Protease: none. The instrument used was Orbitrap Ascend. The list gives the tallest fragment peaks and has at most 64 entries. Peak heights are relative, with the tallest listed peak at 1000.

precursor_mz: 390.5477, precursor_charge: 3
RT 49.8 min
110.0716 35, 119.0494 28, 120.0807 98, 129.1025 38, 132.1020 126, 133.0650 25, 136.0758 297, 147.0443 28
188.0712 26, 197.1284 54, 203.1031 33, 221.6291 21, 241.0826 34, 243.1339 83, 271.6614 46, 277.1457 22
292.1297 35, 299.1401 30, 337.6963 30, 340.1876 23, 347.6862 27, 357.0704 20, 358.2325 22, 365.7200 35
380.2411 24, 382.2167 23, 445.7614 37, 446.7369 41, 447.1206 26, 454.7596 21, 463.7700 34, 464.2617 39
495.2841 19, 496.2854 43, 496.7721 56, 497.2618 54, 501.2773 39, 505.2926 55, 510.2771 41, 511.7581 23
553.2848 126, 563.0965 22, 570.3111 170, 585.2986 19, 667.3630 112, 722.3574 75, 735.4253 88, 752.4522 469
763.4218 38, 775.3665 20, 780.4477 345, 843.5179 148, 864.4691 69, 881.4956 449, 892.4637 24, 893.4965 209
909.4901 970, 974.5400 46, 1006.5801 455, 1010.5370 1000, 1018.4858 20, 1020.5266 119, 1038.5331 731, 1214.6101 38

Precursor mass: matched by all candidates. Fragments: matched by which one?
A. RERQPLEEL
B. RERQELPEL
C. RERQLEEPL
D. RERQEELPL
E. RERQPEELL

A (RERQPLEEL). Compare the matched b and y ions: 7 for A, 5 for B, 4 for C, 4 for D and 5 for E.

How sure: 99%
Peak identities:
a8+	1010.54
b7+	909.49
b8+	1038.53
a6+	752.45
a7+	881.50
b6+	780.45
b4+	570.31
b4-NH3+	553.28
y1+	132.10
b8-H2O+	1020.53
b5+	667.36
y2-H2O+	243.13
b7-NH3++	446.74
b6-NH3+	763.42
b7-NH3+	892.46
b6-NH3++	382.22
PLE internal	340.19
b4-NH3++	277.15
b3++	221.63